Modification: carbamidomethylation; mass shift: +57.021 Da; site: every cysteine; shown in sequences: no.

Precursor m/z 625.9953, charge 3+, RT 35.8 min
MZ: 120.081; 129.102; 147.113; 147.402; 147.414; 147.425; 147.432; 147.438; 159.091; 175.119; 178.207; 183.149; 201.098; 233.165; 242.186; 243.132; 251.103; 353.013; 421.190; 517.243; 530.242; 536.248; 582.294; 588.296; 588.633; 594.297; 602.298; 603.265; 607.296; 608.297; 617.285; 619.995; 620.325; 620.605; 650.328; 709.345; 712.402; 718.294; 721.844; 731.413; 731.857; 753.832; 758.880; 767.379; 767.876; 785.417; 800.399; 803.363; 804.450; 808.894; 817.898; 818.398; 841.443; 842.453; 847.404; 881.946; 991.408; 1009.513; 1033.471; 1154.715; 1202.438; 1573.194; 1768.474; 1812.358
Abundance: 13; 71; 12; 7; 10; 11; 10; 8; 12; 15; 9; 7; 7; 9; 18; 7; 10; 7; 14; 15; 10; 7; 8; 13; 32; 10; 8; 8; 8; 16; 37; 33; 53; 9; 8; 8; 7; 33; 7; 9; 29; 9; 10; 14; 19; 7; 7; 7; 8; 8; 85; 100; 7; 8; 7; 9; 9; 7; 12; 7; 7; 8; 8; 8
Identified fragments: 147.113 -> y1, 712.402 -> y6, 841.443 -> y7, 650.328 -> y11++, 731.857 -> y12++, 767.379 -> y13++, 817.898 -> y14++, 881.946 -> y15++, 588.296 -> y15+++, 242.186 -> b2, 129.102 -> y1-H2O, 808.894 -> y14-H2O++, 818.398 -> b7-NH3, 619.995 -> parent-H2O+++, 620.325 -> parent-NH3+++, 767.876 -> y13++ M+1
Top hit: IKTAYEESLEHLESVK - 0.99
Formula: C83H134N20O29 | Monoisotopic mass: 1874.9626 Da | Error: +0.8 ppm | Cleavages seen: 8 of 15 | Residues the ladder does not order: E6-L9, H11-V15

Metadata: Sample conditions: run type: standard. The fragments were produced by HCD. No biological sample was used; the peptides were synthesised.